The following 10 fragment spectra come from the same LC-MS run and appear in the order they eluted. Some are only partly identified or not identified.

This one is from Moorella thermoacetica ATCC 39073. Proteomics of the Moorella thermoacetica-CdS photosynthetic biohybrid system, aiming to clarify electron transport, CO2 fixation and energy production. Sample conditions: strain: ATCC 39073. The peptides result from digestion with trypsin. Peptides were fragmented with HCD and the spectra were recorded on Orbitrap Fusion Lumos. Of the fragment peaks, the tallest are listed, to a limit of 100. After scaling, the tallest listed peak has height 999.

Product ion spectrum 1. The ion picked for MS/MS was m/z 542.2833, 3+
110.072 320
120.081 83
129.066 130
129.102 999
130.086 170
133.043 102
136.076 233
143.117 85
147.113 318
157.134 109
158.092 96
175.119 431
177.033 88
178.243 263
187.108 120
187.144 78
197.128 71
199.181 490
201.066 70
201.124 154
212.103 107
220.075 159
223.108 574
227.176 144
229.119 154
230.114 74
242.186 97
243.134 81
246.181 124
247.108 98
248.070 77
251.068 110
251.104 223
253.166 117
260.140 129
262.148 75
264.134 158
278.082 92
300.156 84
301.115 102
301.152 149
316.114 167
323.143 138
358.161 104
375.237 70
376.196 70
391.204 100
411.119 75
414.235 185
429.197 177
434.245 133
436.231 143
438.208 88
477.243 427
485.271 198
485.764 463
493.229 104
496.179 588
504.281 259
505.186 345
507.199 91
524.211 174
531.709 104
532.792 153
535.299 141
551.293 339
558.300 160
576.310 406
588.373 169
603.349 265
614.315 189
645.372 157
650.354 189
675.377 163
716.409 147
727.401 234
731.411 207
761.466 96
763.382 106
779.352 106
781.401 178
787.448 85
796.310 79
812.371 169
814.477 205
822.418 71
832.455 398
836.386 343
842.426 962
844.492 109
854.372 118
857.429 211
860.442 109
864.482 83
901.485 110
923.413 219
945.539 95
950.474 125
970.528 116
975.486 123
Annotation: 175.119 [y1 +R] | 376.196 [y4 +SGG] | 477.243 [y5 +T] | 576.310 [y6 +V] | 675.377 [y7 +V] | 860.442 [y9 +GQ] | 975.486 [y10 +D] | 438.208 [b5] | 551.293 [b6 +L] | 650.354 [b7 +V] | 822.418 [b9 +DG] | 950.474 [b10 +Q] | 158.092 [y1-NH3] | 558.300 [y6-H2O] | 110.072 [immonium H]
Suggested sequence: HAGTALVDGQVVTSGGR
Reliability: almost certain, 99%
Competing matches: n/a
Mods: none; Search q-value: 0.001; Precursor neutral mass: 1623.828 Da

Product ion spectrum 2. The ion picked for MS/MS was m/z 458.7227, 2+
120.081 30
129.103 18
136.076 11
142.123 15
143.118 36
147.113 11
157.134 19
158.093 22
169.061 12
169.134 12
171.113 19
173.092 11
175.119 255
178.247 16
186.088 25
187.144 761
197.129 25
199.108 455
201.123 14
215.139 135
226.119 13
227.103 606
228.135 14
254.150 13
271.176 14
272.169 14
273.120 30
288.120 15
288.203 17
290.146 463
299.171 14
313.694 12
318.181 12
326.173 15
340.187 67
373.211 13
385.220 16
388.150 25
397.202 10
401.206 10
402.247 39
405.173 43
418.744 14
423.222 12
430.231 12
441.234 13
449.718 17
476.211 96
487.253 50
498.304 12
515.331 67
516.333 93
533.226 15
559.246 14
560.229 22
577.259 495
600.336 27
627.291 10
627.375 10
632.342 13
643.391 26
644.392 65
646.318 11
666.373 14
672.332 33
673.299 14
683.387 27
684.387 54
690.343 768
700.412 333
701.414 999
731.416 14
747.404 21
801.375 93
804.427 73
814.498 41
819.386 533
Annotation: 175.119 [y1 +R] | 290.146 [y2 +D] | 405.173 [y3 +D] | 476.211 [y4 +A] | 577.259 [y5 +T] | 690.343 [y6 +I] | 819.386 [y7 +E] | 227.103 [b2 +PE] | 340.187 [b3 +I] | 441.234 [b4 +T] | 158.093 [y1-NH3] | 273.120 [y2-NH3] | 388.150 [y3-NH3] | 559.246 [y5-H2O] | 560.229 [y5-NH3] | 672.332 [y6-H2O] | 801.375 [y7-H2O] | 423.222 [b4-H2O] | 199.108 [a2] | 449.718 [precursor-H2O++] | 173.092 [int TA] | 187.144 [int IT-CO] | 197.129 [int IT-H2O] | 215.139 [int IT] | 288.120 [int TAD] | 401.206 [int ITAD]
Suggested sequence: PEITADDR
Reliability: almost certain, 99%
Competing matches: n/a
Mods: none; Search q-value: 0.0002; Precursor neutral mass: 915.431 Da

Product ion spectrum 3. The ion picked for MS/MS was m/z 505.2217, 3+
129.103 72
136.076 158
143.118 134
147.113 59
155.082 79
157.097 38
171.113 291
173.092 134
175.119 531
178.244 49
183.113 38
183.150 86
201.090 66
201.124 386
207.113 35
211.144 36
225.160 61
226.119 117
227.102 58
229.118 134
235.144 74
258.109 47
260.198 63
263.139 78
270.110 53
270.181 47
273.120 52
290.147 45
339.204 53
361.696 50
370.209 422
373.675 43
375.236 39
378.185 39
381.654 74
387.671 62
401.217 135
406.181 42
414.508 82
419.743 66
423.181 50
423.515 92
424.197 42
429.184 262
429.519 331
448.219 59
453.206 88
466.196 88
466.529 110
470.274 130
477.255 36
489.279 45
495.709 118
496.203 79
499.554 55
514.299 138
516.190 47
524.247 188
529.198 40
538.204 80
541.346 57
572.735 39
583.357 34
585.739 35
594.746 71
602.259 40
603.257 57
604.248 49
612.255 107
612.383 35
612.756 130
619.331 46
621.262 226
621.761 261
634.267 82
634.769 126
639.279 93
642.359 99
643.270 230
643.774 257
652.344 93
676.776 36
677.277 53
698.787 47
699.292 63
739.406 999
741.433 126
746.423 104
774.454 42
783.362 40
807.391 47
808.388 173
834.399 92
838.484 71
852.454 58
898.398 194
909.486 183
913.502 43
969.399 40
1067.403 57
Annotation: 175.119 [y1 +R] | 290.147 [y2 +D] | 453.206 [y3 +Y] | 524.247 [y4 +A] | 639.279 [y5 +D] | 538.204 [y9++] | 594.746 [y10++ +I] | 643.270 [y11++ +P] | 429.184 [y11+++] | 229.118 [b2 +VE] | 273.120 [y2-NH3] | 621.262 [y5-H2O] | 529.198 [y9-H2O++] | 585.739 [y10-H2O++] | 634.267 [y11-H2O++] | 698.787 [y12-H2O++] | 201.124 [a2] | 136.076 [immonium Y] | 429.519 [y11+++ isotope] | 634.769 [y11-H2O++ isotope] | 643.774 [y11++ isotope] | 699.292 [y12-H2O++ isotope]
Suggested sequence: VEPIAPETDAYDR with a calcium ion in place of two protons (+37.947 Da); the site is not settled
Reliability: highly likely, 90%
Competing matches: n/a
Source protein: Xylulose kinase (xylB, Q2RGW8); Precursor neutral mass: 1512.643 Da

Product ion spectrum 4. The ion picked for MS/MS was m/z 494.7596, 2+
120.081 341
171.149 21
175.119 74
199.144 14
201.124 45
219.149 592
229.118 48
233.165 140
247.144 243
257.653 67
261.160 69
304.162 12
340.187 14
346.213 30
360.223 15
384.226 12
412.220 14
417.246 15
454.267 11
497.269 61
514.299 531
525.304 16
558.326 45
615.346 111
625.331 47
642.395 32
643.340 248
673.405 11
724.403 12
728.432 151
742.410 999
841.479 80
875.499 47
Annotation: 673.405 [y5]
Suggested sequence: ADEWVQLK
Reliability: about even, 50%
Competing matches: n/a
Precursor neutral mass: 987.505 Da

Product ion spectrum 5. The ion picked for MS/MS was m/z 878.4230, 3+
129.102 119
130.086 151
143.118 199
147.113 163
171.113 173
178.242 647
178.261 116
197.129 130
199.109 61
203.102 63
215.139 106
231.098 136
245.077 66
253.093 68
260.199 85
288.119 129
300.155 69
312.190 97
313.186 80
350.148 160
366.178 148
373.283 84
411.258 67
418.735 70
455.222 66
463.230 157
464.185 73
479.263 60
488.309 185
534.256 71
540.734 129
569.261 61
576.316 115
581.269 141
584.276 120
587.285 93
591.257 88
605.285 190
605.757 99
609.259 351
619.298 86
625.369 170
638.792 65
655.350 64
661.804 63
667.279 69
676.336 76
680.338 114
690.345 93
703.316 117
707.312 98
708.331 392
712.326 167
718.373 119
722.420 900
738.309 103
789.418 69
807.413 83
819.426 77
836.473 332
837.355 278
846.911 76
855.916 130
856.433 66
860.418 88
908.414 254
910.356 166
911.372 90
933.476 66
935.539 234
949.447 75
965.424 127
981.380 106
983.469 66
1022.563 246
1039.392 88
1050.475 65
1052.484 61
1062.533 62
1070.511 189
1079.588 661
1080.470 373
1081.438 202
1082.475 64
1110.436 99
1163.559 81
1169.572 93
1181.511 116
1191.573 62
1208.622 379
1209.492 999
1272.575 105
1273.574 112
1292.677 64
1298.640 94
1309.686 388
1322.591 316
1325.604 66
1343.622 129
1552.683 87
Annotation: 147.113 [y1 +K] | 260.199 [y2 +L] | 373.283 [y3 +L] | 488.309 [y4 +D] | 625.369 [y5 +H] | 313.186 [y5++] | 722.420 [y6 +P] | 836.473 [y7 +N] | 418.735 [y7++] | 935.539 [y8 +V] | 1022.563 [y9 +S] | 1079.588 [y10 +G] | 1208.622 [y11 +E] | 1309.686 [y12 +T] | 655.350 [y12++] | 171.113 [b2 +VA] | 300.155 [b3 +E] | 609.259 [b6 +GDH] | 708.331 [b7 +V] | 908.414 [b9 +EA] | 965.424 [b10 +G] | 1080.470 [b11 +D] | 540.734 [b11++] | 1209.492 [b12 +E] | 1322.591 [b13 +L] | 661.804 [b13++] | 712.326 [b14++ +T] | 1552.683 [b15 +E] | 129.102 [y1-H2O] | 130.086 [y1-NH3] | 819.426 [y7-NH3] | 591.257 [b6-H2O] | 703.316 [b14-H2O++] | 143.118 [a2] | 581.269 [a6] | 680.338 [a7] | 1181.511 [a12] | 197.129 [int LT-H2O] | 203.102 [int TE-CO] | 215.139 [int LT] | 231.098 [int TE] | 245.077 [int DE] | 253.093 [int DH] | 288.119 [int TEG] | 350.148 [int PHD] | 366.178 [int HVE] | 463.230 [int PHDL] | 479.263 [int HDLL] | 576.316 [int PHDLL]
Suggested sequence: VAEGDHVEAGDELTEGSVNPHDLLK picked at isotope +2
Reliability: almost certain, 99%
Competing matches: n/a
Mods: none; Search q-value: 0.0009; Source protein: DNA-directed RNA polymerase subunit beta' (rpoC, A0A1D7XEX4); Precursor neutral mass: 2632.247 Da (M+2 peak)

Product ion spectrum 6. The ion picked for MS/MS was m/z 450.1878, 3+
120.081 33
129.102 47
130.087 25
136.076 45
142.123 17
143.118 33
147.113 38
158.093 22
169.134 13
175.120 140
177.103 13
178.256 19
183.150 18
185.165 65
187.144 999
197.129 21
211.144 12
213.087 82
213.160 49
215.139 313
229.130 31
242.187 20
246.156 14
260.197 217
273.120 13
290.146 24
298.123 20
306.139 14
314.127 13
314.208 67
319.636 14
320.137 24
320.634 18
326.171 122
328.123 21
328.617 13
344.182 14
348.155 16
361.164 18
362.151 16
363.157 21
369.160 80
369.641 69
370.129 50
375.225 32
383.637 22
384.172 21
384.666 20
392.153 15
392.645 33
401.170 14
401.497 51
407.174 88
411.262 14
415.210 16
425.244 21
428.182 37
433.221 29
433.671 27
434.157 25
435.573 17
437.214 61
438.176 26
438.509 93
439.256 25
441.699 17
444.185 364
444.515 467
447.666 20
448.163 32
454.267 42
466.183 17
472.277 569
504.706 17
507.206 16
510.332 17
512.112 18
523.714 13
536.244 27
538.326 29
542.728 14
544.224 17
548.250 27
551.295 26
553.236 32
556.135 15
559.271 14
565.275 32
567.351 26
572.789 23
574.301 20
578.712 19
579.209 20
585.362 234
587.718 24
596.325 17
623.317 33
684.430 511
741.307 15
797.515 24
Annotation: 175.120 [y1 +R] | 290.146 [y2 +D] | 437.214 [y3 +F] | 565.275 [y4 +Q] | 448.163 [y6++ +YE[Cation:Ca]] | 504.706 [y7++ +L] | 553.236 [y8++ +P] | 369.160 [y8+++] | 407.174 [y9+++ +N] | 158.093 [y1-NH3] | 273.120 [y2-NH3] | 548.250 [y4-NH3] | 544.224 [y8-H2O++] | 444.185 [precursor-H2O+++] | 444.515 [precursor-NH3+++] | 120.081 [immonium F] | 136.076 [immonium Y]
Suggested sequence: ENPLYEQFDR and a calcium ion in place of two protons (+37.947 Da), position not fixed by the fragments
Reliability: more likely than not, 75%
Competing matches: n/a
Precursor neutral mass: 1347.542 Da

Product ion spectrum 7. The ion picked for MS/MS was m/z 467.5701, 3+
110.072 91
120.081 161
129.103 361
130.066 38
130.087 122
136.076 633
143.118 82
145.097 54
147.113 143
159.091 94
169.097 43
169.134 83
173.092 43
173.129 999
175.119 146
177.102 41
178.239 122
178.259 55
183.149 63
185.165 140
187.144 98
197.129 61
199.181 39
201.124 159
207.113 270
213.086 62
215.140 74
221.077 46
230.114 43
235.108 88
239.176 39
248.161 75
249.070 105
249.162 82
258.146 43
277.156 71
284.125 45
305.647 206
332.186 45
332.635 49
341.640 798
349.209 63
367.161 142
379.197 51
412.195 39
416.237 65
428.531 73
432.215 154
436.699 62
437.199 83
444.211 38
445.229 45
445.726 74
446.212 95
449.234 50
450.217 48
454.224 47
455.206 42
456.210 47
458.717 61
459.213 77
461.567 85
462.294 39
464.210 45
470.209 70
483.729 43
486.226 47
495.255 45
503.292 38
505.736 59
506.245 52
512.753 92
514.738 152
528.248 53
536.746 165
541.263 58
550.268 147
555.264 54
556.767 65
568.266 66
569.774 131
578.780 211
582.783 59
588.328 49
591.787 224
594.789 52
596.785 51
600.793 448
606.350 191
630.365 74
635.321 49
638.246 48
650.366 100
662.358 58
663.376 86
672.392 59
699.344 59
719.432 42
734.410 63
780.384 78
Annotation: 147.113 [y1 +K] | 248.161 [y2 +T] | 349.209 [y3 +T] | 462.294 [y4 +L] | 606.350 [y6 +GS] | 719.432 [y7 +I] | 550.268 [y11++] | 600.793 [y12++ +T] | 201.124 [b2 +SL] | 129.103 [y1-H2O] | 130.087 [y1-NH3] | 332.186 [y3-NH3] | 541.263 [y11-H2O++] | 591.787 [y12-H2O++] | 173.129 [a2] | 461.567 [precursor-H2O+++] | 230.114 [int TAG] | 258.146 [int IGS]
Suggested sequence: SLTAGVDIGSLTTK and a calcium ion in place of two protons (+37.947 Da), position not fixed by the fragments
Reliability: highly likely, 90%
Competing matches: n/a
Precursor neutral mass: 1399.688 Da

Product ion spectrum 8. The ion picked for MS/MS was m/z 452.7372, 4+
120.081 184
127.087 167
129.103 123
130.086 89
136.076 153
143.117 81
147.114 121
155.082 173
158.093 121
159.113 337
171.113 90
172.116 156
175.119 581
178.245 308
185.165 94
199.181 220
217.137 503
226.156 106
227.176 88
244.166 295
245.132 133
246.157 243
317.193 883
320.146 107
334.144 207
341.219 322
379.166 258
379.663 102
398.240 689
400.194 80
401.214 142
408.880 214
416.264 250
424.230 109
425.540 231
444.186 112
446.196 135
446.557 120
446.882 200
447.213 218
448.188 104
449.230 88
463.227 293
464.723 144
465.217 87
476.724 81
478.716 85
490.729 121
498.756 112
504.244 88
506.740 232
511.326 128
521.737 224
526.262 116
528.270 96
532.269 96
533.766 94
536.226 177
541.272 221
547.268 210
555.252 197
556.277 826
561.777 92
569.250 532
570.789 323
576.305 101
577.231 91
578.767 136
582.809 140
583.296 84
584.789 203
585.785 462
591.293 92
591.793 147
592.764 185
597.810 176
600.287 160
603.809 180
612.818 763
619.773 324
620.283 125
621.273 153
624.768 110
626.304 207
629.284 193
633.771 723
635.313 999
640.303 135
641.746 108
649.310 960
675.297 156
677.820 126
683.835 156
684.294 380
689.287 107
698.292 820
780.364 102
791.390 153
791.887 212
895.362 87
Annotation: 147.114 [y1 +K] | 244.166 [y2 +P] | 341.219 [y3 +P] | 171.113 [y3++] | 398.240 [y4 +G] | 511.326 [y5 +I] | 591.293 [y11++] | 683.835 [y13++ +GQ] | 791.390 [y15++ +SQ] | 227.176 [b2 +IL] | 129.103 [y1-H2O] | 130.086 [y1-NH3] | 226.156 [y2-H2O] | 199.181 [a2] | 120.081 [immonium F] | 791.887 [y15++ isotope]
Suggested sequence: ILSQGQFLVSGEIGPPK and a calcium ion in place of two protons (+37.947 Da), position not fixed by the fragments
Reliability: about even, 40%
Competing matches: n/a
Precursor neutral mass: 1806.920 Da

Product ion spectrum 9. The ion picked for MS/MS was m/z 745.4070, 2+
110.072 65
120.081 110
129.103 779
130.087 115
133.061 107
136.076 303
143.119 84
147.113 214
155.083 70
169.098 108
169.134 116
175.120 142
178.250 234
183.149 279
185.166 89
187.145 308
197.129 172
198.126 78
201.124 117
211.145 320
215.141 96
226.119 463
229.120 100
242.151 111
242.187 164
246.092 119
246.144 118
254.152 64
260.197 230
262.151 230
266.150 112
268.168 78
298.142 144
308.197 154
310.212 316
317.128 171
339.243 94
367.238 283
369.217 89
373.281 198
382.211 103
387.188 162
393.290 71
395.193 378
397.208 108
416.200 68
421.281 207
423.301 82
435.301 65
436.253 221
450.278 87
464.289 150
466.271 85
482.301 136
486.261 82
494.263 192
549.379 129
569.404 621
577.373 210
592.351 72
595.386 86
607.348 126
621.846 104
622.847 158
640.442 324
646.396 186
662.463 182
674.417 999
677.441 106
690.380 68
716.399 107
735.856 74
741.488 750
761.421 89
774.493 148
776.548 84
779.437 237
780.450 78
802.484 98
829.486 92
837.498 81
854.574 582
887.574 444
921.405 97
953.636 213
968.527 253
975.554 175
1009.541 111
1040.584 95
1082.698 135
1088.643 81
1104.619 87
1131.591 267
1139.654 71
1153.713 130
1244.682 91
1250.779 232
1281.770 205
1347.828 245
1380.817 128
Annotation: 133.061 [y1 +N] | 246.144 [y2 +I] | 246.092 [b2 +NM] | 317.128 [b3 +A] | 416.200 [b4 +V] | 968.527 [b9] | 1131.591 [b10 +Y] | 1244.682 [b11 +I] | 622.847 [b11++] | 229.120 [y2-NH3] | 136.076 [immonium Y]
Suggested sequence: NMAVKPVLDYIIN
Reliability: more likely than not, 70%
Competing matches: n/a
Precursor neutral mass: 1488.799 Da

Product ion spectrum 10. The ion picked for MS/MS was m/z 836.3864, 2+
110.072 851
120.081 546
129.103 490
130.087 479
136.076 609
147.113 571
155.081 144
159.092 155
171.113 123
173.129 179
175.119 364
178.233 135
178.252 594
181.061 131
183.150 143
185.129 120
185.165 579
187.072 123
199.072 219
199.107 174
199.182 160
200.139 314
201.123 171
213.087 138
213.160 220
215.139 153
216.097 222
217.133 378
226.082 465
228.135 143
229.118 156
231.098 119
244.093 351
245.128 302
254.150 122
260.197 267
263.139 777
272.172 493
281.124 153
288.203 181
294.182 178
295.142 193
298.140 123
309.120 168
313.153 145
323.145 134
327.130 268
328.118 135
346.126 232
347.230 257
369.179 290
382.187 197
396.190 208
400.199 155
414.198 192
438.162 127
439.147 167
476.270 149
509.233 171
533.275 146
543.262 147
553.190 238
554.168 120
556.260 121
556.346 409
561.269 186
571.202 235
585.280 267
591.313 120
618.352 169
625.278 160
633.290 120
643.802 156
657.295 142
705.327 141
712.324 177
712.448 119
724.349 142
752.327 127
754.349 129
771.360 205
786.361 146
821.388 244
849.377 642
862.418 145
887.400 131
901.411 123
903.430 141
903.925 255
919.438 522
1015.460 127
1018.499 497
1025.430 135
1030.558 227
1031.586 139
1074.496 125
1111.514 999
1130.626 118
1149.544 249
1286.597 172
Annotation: 263.139 [y2 +PF] | 400.199 [y3 +H] | 585.280 [y6 +GGA] | 771.360 [y7 +W] | 1111.514 [y10 +PGW] | 556.260 [y10++] | 245.128 [b2 +FP] | 561.269 [b5 +TNT] | 705.327 [b13++] | 382.187 [y3-H2O] | 754.349 [y14-NH3++] | 543.262 [b5-H2O] | 217.133 [a2] | 533.275 [a5] | 295.142 [int PTN-H2O] | 313.153 [int PTN] | 323.145 [int GGAH] | 414.198 [int PTNT] | 110.072 [immonium H] | 120.081 [immonium F] | 159.092 [immonium W]
Suggested sequence: FPTNTPGWWGGAHPF
Reliability: more likely than not, 70%
Competing matches: n/a
Precursor neutral mass: 1670.758 Da